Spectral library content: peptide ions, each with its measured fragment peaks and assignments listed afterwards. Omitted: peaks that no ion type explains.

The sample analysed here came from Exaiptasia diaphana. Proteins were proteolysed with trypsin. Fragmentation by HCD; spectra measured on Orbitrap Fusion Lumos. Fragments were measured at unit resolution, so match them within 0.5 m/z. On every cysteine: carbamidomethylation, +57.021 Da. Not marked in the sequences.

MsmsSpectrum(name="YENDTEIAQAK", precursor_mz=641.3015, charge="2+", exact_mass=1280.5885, moz=[129.2, 147.2, 218.2, 265.2, 293.2, 328.2, 329.3, 346.2, 417.3, 530.4, 632.7, 659.4, 734.4, 760.5, 761.4, 847.4, 875.6, 972.5, 973.6, 989.6, 990.6, 1118.6, 1135.6], intensity=[62, 27, 21, 100, 49, 13, 13, 22, 43, 31, 25, 24, 24, 40, 16, 13, 27, 24, 12, 98, 52, 22, 12], label=["y1-H2O", "y1", "y2", "a2", "b2", "y3-H2O", "y3-NH3", "y3", "y4", "y5", "precursor-H2O++", "y6", "b6-H2O", "y7", "y7 13C", "b7-H2O", "y8", "y9-NH3", "y9-NH3 13C", "y9", "y9 13C", "y10", "b10"])
ID confidence: very strong

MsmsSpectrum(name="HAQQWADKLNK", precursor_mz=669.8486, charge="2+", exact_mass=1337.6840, moz=[129.1, 147.1, 159.1, 181.2, 209.1, 244.1, 261.2, 319.2, 374.3, 465.3, 502.4, 617.5, 651.4, 660.7, 688.4, 705.4, 837.4, 874.5, 1113.6, 1130.7], intensity=[100, 28, 22, 37, 96, 33, 52, 34, 23, 23, 30, 21, 38, 27, 23, 48, 39, 25, 28, 29], label=["y1-H2O", "y1", "imm. W", "a2", "b2", "y2-NH3", "y2", "b3-H2O", "y3", "b4", "y4", "y5", "b5", "precursor-H2O++", "y6", "b6-NH3", "b7", "y7", "y9-NH3", "y9"])
ID confidence: very strong

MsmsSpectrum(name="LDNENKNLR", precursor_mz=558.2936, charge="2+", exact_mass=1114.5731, moz=[175.1, 201.1, 229.2, 343.3, 402.3, 444.4, 502.0, 530.4, 549.7, 644.4, 645.4, 773.5, 870.5, 887.6, 888.6, 985.6, 1002.6], intensity=[20, 17, 23, 15, 30, 82, 100, 20, 67, 41, 16, 24, 15, 33, 21, 19, 25], label=["y1", "a2", "b2", "b3", "y3", "y7++", "y8++", "y4", "precursor-H2O++", "y5", "y5 13C", "y6", "y7-NH3", "y7", "y7 13C", "y8-NH3", "y8"])
ID confidence: very strong

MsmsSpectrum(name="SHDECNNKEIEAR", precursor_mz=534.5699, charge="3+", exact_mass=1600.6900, moz=[197.2, 225.2, 246.2, 340.2, 375.2, 469.1, 488.3, 505.7, 549.0, 558.0, 617.4, 618.4, 631.7, 689.5, 745.4], intensity=[18, 61, 48, 18, 19, 15, 69, 65, 15, 16, 77, 24, 16, 100, 22], label=["a2", "b2", "y2", "b3", "y3", "b4", "y4", "y12+++", "b9-H2O++", "b9++", "y5", "y5 13C", "y10++", "y11++", "y6"])
ID confidence: very strong